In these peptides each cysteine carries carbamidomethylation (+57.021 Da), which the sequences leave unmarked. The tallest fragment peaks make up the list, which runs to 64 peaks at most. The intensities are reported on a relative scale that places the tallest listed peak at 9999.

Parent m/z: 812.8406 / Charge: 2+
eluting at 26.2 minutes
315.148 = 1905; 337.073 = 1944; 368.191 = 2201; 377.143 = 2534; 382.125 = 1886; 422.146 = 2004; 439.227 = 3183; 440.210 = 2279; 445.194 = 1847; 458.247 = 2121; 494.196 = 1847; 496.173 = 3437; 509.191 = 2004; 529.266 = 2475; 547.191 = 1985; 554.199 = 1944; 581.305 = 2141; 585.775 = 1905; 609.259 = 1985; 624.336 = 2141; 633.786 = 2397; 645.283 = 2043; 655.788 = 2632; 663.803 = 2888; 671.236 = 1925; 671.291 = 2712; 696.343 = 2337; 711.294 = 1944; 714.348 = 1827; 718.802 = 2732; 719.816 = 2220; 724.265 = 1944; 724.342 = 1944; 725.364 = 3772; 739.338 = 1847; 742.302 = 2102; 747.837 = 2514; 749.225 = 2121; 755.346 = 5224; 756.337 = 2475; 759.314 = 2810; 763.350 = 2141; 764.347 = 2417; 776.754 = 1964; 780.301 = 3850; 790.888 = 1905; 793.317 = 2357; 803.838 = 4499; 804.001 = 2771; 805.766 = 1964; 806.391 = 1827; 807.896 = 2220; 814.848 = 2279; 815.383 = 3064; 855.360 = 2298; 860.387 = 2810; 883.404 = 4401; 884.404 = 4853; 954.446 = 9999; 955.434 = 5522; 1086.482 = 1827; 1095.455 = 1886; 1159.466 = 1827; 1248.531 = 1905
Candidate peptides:
1) STMGYMAQSTQYEK	90%
Modifications: none; Theoretical neutral mass: 1623.6909 Da; Error: -14.9 ppm; Matched intensity: 24%
Fragment matches: 377.143 -> b4; 671.236 -> b6; 718.802 -> y12++; 724.265 -> b7-H2O; 755.346 -> y6; 803.838 -> parent-H2O++; 883.404 -> y7; 884.404 -> y7 isotope; 954.446 -> y8; 1248.531 -> y10

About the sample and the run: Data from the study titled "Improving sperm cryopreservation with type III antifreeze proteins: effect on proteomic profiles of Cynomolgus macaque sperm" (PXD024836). Recorded for this sample: organism: Macaca fascicularis; material: sperm. Proteins were subjected to digestion with trypsin. The experiment used timsTOF Pro as its mass spectrometer.